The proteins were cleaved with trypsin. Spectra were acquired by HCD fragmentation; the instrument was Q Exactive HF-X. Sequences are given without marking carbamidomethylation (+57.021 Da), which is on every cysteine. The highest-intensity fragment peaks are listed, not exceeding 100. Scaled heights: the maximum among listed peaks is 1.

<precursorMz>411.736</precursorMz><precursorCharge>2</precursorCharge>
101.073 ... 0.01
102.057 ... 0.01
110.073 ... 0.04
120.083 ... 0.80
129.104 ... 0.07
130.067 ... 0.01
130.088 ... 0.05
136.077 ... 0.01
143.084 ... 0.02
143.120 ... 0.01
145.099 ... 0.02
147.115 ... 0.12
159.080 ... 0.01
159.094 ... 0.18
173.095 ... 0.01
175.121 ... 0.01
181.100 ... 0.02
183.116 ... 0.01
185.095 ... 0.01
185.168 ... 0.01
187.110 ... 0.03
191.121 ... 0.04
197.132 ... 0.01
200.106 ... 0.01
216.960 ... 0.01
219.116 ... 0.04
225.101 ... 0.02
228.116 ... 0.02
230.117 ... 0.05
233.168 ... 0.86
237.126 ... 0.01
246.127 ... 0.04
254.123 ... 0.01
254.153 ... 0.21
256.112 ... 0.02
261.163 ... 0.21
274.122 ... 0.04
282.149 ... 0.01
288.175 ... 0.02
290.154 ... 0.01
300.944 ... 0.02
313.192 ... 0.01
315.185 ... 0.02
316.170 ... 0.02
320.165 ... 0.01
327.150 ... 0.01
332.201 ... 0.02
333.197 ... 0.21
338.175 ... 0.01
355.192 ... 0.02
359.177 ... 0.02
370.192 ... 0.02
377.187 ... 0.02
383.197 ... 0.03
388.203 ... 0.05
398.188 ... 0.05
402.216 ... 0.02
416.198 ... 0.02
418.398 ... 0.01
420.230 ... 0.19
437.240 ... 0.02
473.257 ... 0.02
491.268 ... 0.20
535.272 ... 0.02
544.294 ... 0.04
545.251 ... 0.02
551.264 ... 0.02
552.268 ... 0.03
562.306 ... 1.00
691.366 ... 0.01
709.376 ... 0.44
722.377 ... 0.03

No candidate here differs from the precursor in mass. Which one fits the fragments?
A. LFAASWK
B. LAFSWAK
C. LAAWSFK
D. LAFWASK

Selected: A, LFAASWK.

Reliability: 99%
Peak assignments:
120.08	imm F
129.10	y1-H2O
130.09	y1-NH3
143.08	internal AA
147.12	y1
159.08	internal AS
159.09	imm W
191.12	internal FA-CO
219.12	internal FA
230.12	internal AAS
233.17	a2
246.13	internal SW-CO
256.11	internal SW-H2O
261.16	b2
274.12	internal SW
290.15	internal FAA
315.19	y2-H2O
316.17	y2-NH3
332.20	b3
333.20	y2
355.19	y6++
377.19	internal FAAS
402.22	y3-H2O
416.20	internal AASW
420.23	y3
473.26	y4-H2O
491.27	y4
544.29	y5-H2O
562.31	y5
691.37	y6-H2O
709.38	y6